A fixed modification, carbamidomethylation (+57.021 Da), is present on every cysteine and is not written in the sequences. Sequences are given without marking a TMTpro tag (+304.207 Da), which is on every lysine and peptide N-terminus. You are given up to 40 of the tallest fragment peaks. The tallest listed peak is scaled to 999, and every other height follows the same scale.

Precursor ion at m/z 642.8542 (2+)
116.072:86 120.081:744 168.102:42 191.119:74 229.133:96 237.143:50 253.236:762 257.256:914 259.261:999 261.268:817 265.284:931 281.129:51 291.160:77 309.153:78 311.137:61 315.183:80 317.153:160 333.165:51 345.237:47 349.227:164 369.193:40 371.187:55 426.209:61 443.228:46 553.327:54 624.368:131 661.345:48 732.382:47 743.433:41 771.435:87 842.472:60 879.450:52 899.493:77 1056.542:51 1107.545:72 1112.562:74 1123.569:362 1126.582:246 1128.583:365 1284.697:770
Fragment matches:
  443.228 y4
  661.345 y6
  732.382 y7
  879.450 y8
  553.327 b2
  624.368 b3
  771.435 b4
  842.472 b5
  899.493 b6
  369.193 y3-NH3
  426.209 y4-NH3
  1284.697 precursor
  120.081 imm. F
Leading candidate: TFAFAGPNR
Probability correct: 99%
Elemental formula: C53[13C]7H90N14[15N]2O15; Error: -0.7 ppm; Share of listed intensity explained: 25%; Bonds covered: 6 of 8; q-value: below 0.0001; Protein: NADH dehydrogenase [ubiquinone] 1 alpha subcomplex subunit 9, mitochondrial (Ndufa9, G3GUK6); Position in protein: 262-270; Organism: Cricetulus griseus; Precursor neutral mass: 1283.694 Da; Stretches of unproven order: P7-R9

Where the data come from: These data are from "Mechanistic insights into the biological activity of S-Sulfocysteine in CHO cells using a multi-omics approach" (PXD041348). The biological material was derived from Cricetulus griseus. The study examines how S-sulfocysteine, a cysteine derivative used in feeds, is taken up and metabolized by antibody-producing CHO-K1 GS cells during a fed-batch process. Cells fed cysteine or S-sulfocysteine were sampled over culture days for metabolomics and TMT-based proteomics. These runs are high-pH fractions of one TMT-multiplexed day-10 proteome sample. Cell pellets lysed in RIPA, reduced/alkylated, on-bead trypsin digestion (KingFisher), TMTpro 16plex labeling, mixed, high-pH reversed-phase fractionation; nanoLC on Aurora C18 column with timsTOF Pro in DDA-PASEF positive mode. Sample conditions: run type: fraction series; strain: CHO-K1 GS; material: cells; extract: tryptic peptides, high pH reversed-phase fraction; fraction: fraction 4. Protease: trypsin. Instrument: timsTOF Pro.